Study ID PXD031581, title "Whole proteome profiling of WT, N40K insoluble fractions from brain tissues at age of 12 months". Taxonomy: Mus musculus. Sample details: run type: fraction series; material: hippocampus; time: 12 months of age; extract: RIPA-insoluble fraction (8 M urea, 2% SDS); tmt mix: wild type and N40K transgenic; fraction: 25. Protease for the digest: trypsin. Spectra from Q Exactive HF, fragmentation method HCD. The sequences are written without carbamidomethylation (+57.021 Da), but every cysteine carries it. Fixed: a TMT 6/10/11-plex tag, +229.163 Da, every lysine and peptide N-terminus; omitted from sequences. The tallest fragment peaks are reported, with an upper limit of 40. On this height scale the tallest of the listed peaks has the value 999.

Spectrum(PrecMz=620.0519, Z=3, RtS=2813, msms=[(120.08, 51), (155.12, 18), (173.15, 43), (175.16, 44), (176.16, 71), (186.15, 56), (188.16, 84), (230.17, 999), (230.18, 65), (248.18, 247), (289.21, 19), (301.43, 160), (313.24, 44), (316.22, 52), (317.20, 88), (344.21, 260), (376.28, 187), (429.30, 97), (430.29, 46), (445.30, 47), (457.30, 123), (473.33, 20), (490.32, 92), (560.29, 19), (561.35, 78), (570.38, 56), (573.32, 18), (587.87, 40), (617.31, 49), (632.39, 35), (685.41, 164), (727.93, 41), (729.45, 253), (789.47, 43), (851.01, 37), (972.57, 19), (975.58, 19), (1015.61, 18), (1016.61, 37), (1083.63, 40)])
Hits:
1) NILDSKPAANK | very strong
Mods: only the fixed ones
Chemical formula: C74[13C]12H147N18[15N]3O23
Calculated mass: 1857.1292 Da
Backbone bonds with an ion: 9 of 10
From protein: Coronin-1C (Coro1c, Q9WUM4)
Location: 408-418
Stretches of unproven order: S5-K6
Peak labels: 230.17 = cleaved tag; 344.21 = b1; 729.45 = y5; 376.28 = y1; 685.41 = b4; 457.30 = b2; 429.30 = a2; 490.32 = y2; 561.35 = y3; 570.38 = b3; 316.22 = a1; 632.39 = y4